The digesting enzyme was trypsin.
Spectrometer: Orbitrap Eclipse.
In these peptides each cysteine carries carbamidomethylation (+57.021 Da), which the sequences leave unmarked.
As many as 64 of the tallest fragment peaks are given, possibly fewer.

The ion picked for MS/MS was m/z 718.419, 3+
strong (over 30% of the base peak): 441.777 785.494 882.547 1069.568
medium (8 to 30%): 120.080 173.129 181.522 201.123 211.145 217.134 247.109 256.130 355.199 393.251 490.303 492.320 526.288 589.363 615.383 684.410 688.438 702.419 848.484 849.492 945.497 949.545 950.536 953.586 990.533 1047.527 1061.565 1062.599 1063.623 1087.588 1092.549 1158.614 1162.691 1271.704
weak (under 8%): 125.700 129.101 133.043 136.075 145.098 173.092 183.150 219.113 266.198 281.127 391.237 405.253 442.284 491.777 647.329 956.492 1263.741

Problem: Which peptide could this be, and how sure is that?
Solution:
* LPPPPLSPNSSLAPPPVVVFK: secure, 99%

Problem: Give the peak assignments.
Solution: imm. F at 120.080, y1-H2O at 129.101, int LS-CO at 173.129, a2 at 183.150, int LS at 201.123, b2 at 211.145, int PPPV at 391.237, y3 at 393.251, b4 at 405.253, y8(2+) at 441.777, int PPPVV at 490.303, y4 at 492.320, b6 at 615.383, b7-H2O at 684.410, y6 at 688.438, b7 at 702.419, y7 at 785.494, y8 at 882.547, y9 at 953.586, b11-H2O at 1069.568, b11 at 1087.588, b13 at 1271.704

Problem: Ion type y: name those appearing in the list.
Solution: y3, y4, y6, y7, y8 and y9.

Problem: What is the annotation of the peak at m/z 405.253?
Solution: You are looking at b4 at m/z 405.253, which corresponds to the first 4 residues (LPPP), charge 1+.

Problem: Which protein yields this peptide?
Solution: non-specific serine/threonine protein kinase (TGME49_253440, S8FAN7), residues 407 to 427.